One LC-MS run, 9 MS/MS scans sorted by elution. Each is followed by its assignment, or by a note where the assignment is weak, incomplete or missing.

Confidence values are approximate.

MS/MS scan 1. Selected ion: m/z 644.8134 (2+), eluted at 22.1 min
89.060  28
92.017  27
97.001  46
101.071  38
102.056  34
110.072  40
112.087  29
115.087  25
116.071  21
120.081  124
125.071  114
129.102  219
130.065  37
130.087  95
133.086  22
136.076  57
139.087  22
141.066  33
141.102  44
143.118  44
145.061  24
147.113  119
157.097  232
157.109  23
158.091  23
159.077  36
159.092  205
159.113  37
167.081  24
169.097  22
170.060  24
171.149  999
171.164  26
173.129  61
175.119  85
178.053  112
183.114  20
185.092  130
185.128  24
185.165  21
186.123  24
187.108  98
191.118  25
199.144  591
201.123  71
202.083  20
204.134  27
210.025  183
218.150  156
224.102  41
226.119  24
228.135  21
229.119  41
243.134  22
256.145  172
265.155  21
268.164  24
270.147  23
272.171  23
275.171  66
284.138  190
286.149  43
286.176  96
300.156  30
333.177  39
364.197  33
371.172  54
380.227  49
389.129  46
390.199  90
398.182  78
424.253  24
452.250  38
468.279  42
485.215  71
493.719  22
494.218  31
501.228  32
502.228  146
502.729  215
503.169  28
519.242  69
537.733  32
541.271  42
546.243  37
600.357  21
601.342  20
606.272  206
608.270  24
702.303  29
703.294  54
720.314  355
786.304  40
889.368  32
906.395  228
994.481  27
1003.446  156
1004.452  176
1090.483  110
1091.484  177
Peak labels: y1 +K 147.113 | y2 +A 218.150 | y3 +D[Carbamidomethyl] 390.199 | y4 +E 519.242 | y5 +S 606.272 | y6 +N 720.314 | y7 +W 906.395 | y8 +P 1003.446 | y8(2+) 502.228 | y9 +S 1090.483 | b2 +VV 199.144 | b3 +S 286.176 | y1-H2O 129.102 | y1-NH3 130.087 | y2-NH3 201.123 | y4-H2O 501.228 | y6-H2O 702.303 | y6-NH3 703.294 | y7-NH3 889.368 | y8-NH3(2+) 493.719 | b3-H2O 268.164 | a2 171.149 | internal SP-CO 157.097 | internal VS-CO 159.113 | internal SP-H2O 167.081 | internal VS-H2O 169.097 | internal SP 185.092 | internal VS 187.108 | internal NS 202.083 | internal PW-CO 256.145 | internal PW 284.138 | internal SPW 371.172 | internal SED[Carbamidomethyl] 389.129 | internal PWN 398.182 | internal SPWN 485.215 | internal PWNSED[Carbamidomethyl] 786.304 | imm. E 102.056 | imm. W 159.092 | y8 M+1 1004.452
Potential peptides:
#1 VVSPWNSED[Carbamidomethyl]AK | toss-up
#2 VVSPWNSE[Carbamidomethyl]DAK | long shot
Same sequence; the site is what is uncertain.

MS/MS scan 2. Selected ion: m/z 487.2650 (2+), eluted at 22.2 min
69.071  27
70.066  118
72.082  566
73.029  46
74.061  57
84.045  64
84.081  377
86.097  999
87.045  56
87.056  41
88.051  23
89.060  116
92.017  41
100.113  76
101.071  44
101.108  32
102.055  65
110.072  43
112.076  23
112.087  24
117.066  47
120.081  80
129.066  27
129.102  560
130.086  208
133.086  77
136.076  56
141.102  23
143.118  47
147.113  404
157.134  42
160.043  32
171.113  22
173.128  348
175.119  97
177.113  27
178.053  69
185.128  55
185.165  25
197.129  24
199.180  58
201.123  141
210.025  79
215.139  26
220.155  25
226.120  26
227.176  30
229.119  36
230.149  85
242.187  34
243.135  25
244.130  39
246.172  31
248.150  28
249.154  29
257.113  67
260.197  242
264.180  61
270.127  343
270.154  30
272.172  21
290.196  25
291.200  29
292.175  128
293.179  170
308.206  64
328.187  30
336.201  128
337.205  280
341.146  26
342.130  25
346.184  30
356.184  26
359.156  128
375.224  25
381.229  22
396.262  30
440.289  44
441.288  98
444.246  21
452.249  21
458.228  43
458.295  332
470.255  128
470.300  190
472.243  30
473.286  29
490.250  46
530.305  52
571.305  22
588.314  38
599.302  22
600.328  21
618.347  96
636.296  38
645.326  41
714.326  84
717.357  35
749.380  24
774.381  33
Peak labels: y1 +K 147.113 | y2 +I 260.197 | y3 +D 375.224 | y4 +D 490.250 | y5 +K 618.347 | b2 +[Formyl]-DL 257.113 | b3 +V 356.184 | b5 +KD 599.302 | b6 +D 714.326 | y1-H2O 129.102 | y1-NH3 130.086 | y2-H2O 242.187 | y4-H2O 472.243 | y5-H2O 600.328 | a2 229.119 | a3 328.187 | a5 571.305 | internal KDD 359.156 | internal VKDD 458.228 | imm. V 72.082 | imm. K-NH3 84.081 | imm. L/I 86.097 | imm. K 101.108
Potential peptides:
#1 [Formyl]-DLVKDDIK | likely

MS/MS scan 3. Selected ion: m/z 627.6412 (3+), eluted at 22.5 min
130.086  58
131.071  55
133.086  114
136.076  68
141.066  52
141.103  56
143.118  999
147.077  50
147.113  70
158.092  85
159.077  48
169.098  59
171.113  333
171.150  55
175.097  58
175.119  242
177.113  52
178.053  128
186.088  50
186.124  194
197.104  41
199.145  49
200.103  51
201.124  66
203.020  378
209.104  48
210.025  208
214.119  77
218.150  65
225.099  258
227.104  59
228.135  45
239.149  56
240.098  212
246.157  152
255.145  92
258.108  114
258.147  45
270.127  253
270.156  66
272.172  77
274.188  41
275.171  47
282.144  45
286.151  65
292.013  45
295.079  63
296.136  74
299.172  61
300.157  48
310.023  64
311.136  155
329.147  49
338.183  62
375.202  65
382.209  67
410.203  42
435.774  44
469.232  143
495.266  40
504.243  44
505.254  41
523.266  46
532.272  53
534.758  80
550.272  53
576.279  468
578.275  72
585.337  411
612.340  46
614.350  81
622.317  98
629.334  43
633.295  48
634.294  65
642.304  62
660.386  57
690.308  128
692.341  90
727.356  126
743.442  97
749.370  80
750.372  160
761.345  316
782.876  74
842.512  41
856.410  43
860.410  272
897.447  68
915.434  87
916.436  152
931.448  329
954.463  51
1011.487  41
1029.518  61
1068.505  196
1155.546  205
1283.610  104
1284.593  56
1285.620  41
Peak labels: y1 +R 175.119 | y2 +A 246.157 | y3 +E 375.202 | y4 +E 504.243 | y5 +E[Carbamidomethyl] 690.308 | y6 +A 761.345 | y7 +V 860.410 | y8 +A 931.448 | y9 +H 1068.505 | y9(2+) 534.758 | y10 +S 1155.546 | y10(2+) 578.275 | y11 +Q 1283.610 | y11(2+) 642.304 | y13(2+) +AV 727.356 | b2 +GI 171.113 | b3 +E 300.157 | y1-NH3 158.092 | y11-H2O(2+) 633.295 | y14-NH3(2+) 782.876 | b3-H2O 282.144 | b4-H2O 410.203 | a2 143.118 | internal SHA 296.136 | internal QAV 299.172 | internal EQA-H2O 311.136 | internal EQA 329.147
Potential peptides:
#1 GIEQAVQSHAVAE[Carbamidomethyl]EEAR | likely

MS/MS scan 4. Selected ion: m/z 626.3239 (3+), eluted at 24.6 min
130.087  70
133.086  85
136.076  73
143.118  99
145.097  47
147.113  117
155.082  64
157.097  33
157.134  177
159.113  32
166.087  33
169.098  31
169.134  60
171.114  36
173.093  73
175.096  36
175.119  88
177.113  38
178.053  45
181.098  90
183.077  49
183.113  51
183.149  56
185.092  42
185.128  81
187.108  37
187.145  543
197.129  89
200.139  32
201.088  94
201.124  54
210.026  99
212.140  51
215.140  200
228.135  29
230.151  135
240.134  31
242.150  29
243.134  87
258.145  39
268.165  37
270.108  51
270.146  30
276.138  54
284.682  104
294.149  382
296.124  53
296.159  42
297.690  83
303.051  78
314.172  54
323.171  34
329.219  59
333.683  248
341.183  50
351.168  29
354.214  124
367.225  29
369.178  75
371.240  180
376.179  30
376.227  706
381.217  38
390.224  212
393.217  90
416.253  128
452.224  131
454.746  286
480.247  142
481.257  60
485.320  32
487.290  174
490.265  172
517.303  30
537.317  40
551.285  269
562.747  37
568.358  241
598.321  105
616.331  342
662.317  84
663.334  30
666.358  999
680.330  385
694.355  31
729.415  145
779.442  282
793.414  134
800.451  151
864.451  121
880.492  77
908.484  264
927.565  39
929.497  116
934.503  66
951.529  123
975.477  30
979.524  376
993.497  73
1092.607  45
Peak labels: none made
Potential peptides: no confident match

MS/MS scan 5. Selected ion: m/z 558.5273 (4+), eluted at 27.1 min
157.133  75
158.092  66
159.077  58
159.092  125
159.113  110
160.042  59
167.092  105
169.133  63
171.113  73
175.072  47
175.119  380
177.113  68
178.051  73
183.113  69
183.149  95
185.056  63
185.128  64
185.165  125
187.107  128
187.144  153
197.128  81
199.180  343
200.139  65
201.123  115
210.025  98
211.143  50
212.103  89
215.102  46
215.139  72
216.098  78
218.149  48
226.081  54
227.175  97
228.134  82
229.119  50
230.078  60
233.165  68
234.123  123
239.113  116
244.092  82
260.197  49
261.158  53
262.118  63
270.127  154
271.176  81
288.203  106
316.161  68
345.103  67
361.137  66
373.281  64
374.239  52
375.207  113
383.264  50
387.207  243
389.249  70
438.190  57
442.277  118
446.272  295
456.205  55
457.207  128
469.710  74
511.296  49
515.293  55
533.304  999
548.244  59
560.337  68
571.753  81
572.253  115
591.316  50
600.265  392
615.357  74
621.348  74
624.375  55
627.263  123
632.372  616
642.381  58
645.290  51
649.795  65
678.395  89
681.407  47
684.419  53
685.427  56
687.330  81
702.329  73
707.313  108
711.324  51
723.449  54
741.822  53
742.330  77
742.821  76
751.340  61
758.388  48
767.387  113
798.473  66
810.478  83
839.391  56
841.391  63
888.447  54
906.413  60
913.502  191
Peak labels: y1 +R 175.119 | y2 +L 288.203 | y3 +T 389.249 | y4 +G 446.272 | y5 +S 533.304 | y6 +V 632.372 | y17(2+) 888.447 | b2 +NF 262.118 | b5 +H[Carbamidomethyl]FV 702.329 | b6 +H 839.391 | b10(2+) 600.265 | b11(2+) +V 649.795 | b12(2+) +D 707.313 | y1-NH3 158.092 | y2-NH3 271.176 | y5-H2O 515.293 | b3-H2O 438.190 | b13-H2O(2+) 741.822 | b15-NH3(2+) 841.391 | a2 234.123 | internal SSAD 361.137 | b13-H2O(2+) M+1 742.330
Potential peptides:
#1 NFH[Carbamidomethyl]FVHSSADVDSVVSGTLR | toss-up
#2 [Carbamidomethyl]-NFHFVHSSADVDSVVSGTLR | long shot
Same sequence; the site is what is uncertain.

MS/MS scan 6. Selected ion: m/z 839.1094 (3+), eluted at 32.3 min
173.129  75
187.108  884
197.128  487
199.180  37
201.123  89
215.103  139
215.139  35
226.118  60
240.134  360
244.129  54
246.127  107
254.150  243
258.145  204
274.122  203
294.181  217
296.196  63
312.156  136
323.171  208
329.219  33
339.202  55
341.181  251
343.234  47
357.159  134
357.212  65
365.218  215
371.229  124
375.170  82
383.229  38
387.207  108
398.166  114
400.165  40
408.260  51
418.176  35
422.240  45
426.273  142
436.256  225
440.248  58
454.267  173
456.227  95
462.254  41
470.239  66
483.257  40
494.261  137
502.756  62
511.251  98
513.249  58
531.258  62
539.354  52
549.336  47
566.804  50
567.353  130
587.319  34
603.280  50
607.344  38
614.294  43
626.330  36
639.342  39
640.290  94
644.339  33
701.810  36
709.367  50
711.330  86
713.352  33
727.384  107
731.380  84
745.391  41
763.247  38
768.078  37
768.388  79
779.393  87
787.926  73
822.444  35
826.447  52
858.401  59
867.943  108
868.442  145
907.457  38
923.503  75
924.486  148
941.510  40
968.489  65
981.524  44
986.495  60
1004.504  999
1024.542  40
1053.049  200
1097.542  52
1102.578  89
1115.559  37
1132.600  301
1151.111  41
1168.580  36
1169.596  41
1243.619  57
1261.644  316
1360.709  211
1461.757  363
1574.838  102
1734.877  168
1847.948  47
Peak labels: y2 +FK 294.181 | y3 +A 365.218 | y4 +E 494.261 | y5 +I 607.344 | y6 +D[Carbamidomethyl] 779.393 | y7 +Q 907.457 | y8 +P 1004.504 | y8(2+) 502.756 | y9 +K 1132.600 | y9(2+) 566.804 | y10 +E 1261.644 | y11 +V 1360.709 | y12 +T 1461.757 | y12(2+) 731.380 | y13 +I 1574.838 | y13(2+) 787.926 | y14 +C[Carbamidomethyl] 1734.877 | y14(2+) 867.943 | y15 +I 1847.948 | y15(2+) 924.486 | y17(2+) +SI 1024.542 | y18(2+) +G 1053.049 | y19(2+) +V 1102.578 | y20(2+) +P 1151.111 | b2 +DV 215.103 | b3 +P 312.156 | y8-H2O 986.495 | y10-H2O 1243.619 | a2 187.108 | internal SI-CO 173.129 | internal VP 197.128 | internal SI 201.123 | internal IT 215.139 | internal PQ 226.118 | internal EK-H2O 240.134 | internal VGS 244.129 | internal IC[Carbamidomethyl]-CO 246.127 | internal PVG 254.150 | internal EK 258.145 | internal IC[Carbamidomethyl] 274.122 | internal VPV 296.196 | internal VEK-H2O 339.202 | internal PVGS 341.181 | internal C[Carbamidomethyl]IT-H2O 357.159 | internal VEK 357.212 | internal GSII 371.229 | internal C[Carbamidomethyl]IT 375.170 | internal IIC[Carbamidomethyl] 387.207 | internal PQD[Carbamidomethyl] 398.166 | internal VEKP 454.267 | internal EKPQ 483.257 | internal PQD[Carbamidomethyl]I 511.251 | internal PVGSII 567.353 | internal PQD[Carbamidomethyl]IE 640.290 | internal PQD[Carbamidomethyl]IEA 711.330 | y14(2+) M+1 868.442
Potential peptides:
#1 DVPVGSIIC[Carbamidomethyl]ITVEKPQD[Carbamidomethyl]IEAFK | very likely
Modifications: carbamidomethylation on C9 and carbamidomethylation on D17; Organism: Mus musculus

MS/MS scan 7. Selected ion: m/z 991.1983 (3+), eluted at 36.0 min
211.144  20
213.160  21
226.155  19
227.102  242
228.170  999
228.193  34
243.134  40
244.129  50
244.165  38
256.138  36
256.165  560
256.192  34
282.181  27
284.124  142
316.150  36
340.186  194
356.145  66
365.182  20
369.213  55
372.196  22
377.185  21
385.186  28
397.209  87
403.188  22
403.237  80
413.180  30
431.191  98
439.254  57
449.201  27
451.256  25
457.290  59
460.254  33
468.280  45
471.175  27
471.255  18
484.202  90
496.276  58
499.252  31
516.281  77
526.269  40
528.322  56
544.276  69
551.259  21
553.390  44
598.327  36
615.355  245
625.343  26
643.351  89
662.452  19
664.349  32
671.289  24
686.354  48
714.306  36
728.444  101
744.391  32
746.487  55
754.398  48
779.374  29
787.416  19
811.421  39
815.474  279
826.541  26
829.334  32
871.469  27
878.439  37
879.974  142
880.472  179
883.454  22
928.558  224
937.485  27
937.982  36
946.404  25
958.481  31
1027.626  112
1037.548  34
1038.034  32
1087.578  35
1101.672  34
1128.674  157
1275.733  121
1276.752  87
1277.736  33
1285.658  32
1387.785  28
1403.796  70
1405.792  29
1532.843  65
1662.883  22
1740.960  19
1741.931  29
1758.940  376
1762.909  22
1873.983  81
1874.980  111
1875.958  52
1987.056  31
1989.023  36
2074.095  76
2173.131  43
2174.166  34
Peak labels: y2 +PK 244.165 | y4 +GR 457.290 | y5 +A 528.322 | y6 +S 615.355 | y7 +L 728.444 | y8 +S 815.474 | y9 +L 928.558 | y10 +V 1027.626 | y11 +T 1128.674 | y12 +F 1275.733 | y13 +Q 1403.796 | y14 +E 1532.843 | y16 +PE 1758.940 | y16(2+) 879.974 | y17 +D 1873.983 | y17(2+) 937.485 | y18 +L 1987.056 | y19 +S 2074.095 | y19(2+) 1037.548 | y20 +V 2173.131 | b2 +[Carbamidomethyl]-VV 256.165 | b3 +F 403.237 | b4 +G 460.254 | b6 +PE 686.354 | y2-H2O 226.155 | y6-NH3 598.327 | y16-H2O 1740.960 | y16-NH3 1741.931 | y16-NH3(2+) 871.469 | a2 228.170 | internal LV 213.160 | internal PE 227.102 | internal EL 243.134 | internal GPE 284.124 | internal SLD 316.150 | internal PEL 340.186 | internal PEE 356.145 | internal SAGR 372.196 | internal GPEL 397.209 | internal FGPE 431.191 | internal PELV 439.254 | internal DPEE 471.175 | internal PEEQ 484.202 | y16(2+) M+1 880.472 | y17(2+) M+1 937.982 | y17 M+1 1874.980
Potential peptides:
#1 [Carbamidomethyl]-VVFGPELVSLDPEEQFTVLSLSAGRPK | likely

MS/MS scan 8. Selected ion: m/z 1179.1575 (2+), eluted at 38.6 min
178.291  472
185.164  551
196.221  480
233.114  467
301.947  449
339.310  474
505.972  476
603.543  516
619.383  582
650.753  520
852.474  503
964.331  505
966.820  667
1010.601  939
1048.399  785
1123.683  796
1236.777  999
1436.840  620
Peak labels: y2 +VD 233.114 | b10 1010.601 | b11 +L 1123.683 | b12 +L 1236.777 | b14 +EA 1436.840
Potential peptides:
#1 GLLRPSTATLLLEAQAATGFLVD | toss-up

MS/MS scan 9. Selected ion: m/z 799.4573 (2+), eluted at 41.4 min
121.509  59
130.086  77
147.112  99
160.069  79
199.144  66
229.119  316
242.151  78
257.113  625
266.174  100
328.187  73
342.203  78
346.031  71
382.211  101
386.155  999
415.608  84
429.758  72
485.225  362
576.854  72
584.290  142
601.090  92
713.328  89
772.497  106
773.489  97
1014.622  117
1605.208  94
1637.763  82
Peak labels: y1 +K 147.112 | y7 772.497 | y9 +EI 1014.622 | b2 +[Formyl]-EV 257.113 | b3 +E 386.155 | b4 +V 485.225 | b5 +V 584.290 | b6 +E 713.328 | y1-NH3 130.086 | a2 229.119 | internal VV 199.144 | internal IQ 242.151 | internal VEV 328.187 | internal VEI 342.203
Potential peptides:
#1 [Formyl]-EVEVVEIIQATVIK | very likely
Modifications: formylation on the N-terminus; Organism: Mus musculus

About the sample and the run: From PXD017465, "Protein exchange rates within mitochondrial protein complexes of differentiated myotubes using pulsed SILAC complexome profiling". The sample was taken from Mus musculus. Differentiated mouse C2C12 myotubes were pulse-labelled with heavy SILAC amino acids for 6 or 7 hours. Mitochondrial complexes were separated by blue native PAGE and the gel was cut into 48 slices, to measure protein exchange rates within mitochondrial complexes. Mitochondria isolated, digitonin-solubilised, blue native PAGE, 48 gel slices, in-gel trypsin digestion, LC-MS/MS on Q Exactive, MaxQuant iBAQ. Experimental condition: strain: C2C12; material: differentiated myotubes, mitochondrial fraction; treatment: pulsed SILAC heavy arginine and lysine; time: 7 hours labelling. Enzyme: trypsin. Peptides were fragmented with HCD and the spectra were recorded on Q Exactive.